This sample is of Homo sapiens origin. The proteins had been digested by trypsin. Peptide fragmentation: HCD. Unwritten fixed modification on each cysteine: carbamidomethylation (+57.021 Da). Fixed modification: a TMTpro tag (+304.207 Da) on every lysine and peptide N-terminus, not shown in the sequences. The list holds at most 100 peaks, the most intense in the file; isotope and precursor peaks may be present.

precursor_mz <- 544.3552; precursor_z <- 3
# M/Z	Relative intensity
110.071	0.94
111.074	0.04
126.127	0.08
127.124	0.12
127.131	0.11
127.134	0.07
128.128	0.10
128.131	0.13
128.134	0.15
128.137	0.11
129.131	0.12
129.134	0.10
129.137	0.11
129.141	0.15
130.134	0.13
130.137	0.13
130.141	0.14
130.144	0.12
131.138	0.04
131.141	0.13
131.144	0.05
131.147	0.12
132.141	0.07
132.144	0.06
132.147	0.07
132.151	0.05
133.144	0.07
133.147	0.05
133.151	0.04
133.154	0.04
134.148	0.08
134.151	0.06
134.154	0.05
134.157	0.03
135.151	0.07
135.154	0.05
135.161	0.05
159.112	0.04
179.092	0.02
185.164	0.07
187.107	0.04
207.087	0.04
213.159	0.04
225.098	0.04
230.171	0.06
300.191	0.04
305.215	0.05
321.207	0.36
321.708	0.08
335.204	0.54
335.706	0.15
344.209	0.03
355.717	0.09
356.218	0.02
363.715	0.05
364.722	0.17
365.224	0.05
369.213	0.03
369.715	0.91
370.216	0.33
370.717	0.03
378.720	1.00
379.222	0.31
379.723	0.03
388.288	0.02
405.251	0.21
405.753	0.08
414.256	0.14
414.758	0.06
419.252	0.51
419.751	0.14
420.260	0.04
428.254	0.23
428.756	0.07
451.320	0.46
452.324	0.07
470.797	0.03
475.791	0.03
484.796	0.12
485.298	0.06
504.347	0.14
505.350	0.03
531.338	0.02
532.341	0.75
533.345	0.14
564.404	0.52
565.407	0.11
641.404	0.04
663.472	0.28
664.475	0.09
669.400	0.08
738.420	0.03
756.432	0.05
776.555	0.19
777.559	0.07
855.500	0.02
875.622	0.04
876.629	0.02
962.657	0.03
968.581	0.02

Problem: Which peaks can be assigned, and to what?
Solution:
451.320,y1+ +K
564.404,y2+ +I
663.472,y3+ +V
776.555,y4+ +L
875.622,y5+ +V
962.657,y6+ +S
532.341,b2+ +NL
669.400,b3+ +H
335.204,b3++
756.432,b4+ +S
378.720,b4++
855.500,b5+ +V
428.254,b5++
968.581,b6+ +L
484.796,b6++
738.420,b4-H2O+
369.715,b4-H2O++
475.791,b6-H2O++
504.347,a2+
641.404,a3+
159.112,internal SV-CO
185.164,internal VL-CO
187.107,internal SV
207.087,internal HS-H2O
213.159,internal VL
225.098,internal HS
300.191,internal SVL
110.071,H immonium
305.215,intact tag
126.127,tag reporter
127.124,tag reporter
127.131,tag reporter
127.134,tag reporter
128.128,tag reporter
128.131,tag reporter
128.134,tag reporter
128.137,tag reporter
129.131,tag reporter
129.134,tag reporter
129.137,tag reporter
129.141,tag reporter
130.134,tag reporter
130.137,tag reporter
130.141,tag reporter
130.144,tag reporter
131.138,tag reporter
131.141,tag reporter
131.144,tag reporter
131.147,tag reporter
132.141,tag reporter
132.144,tag reporter
132.147,tag reporter
132.151,tag reporter
133.144,tag reporter
133.147,tag reporter
133.151,tag reporter
133.154,tag reporter
134.148,tag reporter
134.151,tag reporter
134.154,tag reporter
134.157,tag reporter
135.151,tag reporter
135.154,tag reporter
135.161,tag reporter
111.074,H immonium iso1
335.706,b3++ iso1
370.216,b4-H2O++ iso1
370.717,b4-H2O++ iso2
379.222,b4++ iso1
379.723,b4++ iso2
428.756,b5++ iso1
452.324,y1+ iso1
485.298,b6++ iso1
505.350,a2+ iso1
533.345,b2+ iso1
565.407,y2+ iso1
664.475,y3+ iso1
777.559,y4+ iso1
876.629,y5+ iso1

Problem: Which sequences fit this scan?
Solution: NLHSVLVIK
Conf.: confident

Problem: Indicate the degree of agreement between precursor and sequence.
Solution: The calculated value is m/z 544.3548, and the resulting error is +0.7 ppm.

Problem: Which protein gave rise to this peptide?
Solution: Ran-binding protein 6 (RANBP6, O60518), residues 496 to 504.

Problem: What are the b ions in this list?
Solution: b2, b3, b4, b5 and b6.